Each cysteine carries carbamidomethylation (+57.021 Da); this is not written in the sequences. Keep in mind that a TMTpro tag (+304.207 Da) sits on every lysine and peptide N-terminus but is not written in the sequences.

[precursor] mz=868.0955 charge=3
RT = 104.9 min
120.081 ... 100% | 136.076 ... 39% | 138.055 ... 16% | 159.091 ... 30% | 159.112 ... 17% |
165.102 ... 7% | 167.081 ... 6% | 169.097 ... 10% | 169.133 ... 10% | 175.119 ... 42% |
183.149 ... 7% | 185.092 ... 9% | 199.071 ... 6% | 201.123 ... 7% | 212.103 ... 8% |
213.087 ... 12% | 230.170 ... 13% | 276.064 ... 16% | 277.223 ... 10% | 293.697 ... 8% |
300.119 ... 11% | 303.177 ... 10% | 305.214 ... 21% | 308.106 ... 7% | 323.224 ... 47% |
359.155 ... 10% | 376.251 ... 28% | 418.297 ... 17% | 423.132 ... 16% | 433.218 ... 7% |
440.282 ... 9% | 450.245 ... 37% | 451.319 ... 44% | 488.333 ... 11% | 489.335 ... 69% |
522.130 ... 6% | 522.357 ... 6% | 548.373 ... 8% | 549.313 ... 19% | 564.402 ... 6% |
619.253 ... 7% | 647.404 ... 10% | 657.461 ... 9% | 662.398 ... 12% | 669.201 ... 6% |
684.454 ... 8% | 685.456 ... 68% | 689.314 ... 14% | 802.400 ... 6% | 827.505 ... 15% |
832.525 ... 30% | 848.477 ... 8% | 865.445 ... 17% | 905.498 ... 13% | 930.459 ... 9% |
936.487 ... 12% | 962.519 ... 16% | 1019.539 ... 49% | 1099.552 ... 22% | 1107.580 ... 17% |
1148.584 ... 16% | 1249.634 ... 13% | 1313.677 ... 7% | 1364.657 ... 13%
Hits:
1) ALPVFCDMDTEGGGWLVFQR	99%
Modifications: only the fixed ones; Formula: C111[13C]7H177N27[15N]2O33S2; Precursor error: -1.3 ppm; Matched intensity: 59%; Bond coverage: 17 of 19; Protein match: Ficolin-3 (FCN3, O75636); Residues: 116-135; Organism: Homo sapiens
Ion assignments:
120.081  F immonium
159.091  W immonium
175.119  y1
276.064  internal-CD
303.177  y2
305.214  intact tag
308.106  internal-FC
376.251  b1
423.132  internal-FCD
433.218  y3-NH3
450.245  y3
489.335  b2
522.130  internal-CDMD
549.313  y4
619.253  internal-PVFCD
657.461  a4
662.398  y5
685.456  b4
832.525  b5
848.477  y6
905.498  y7
962.519  y8
1019.539  y9
1107.580  b7
1148.584  y10
1249.634  y11
1364.657  y12

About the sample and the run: Sample: Homo sapiens. The sample was digested using trypsin. Measured on Orbitrap Exploris 480 (HCD).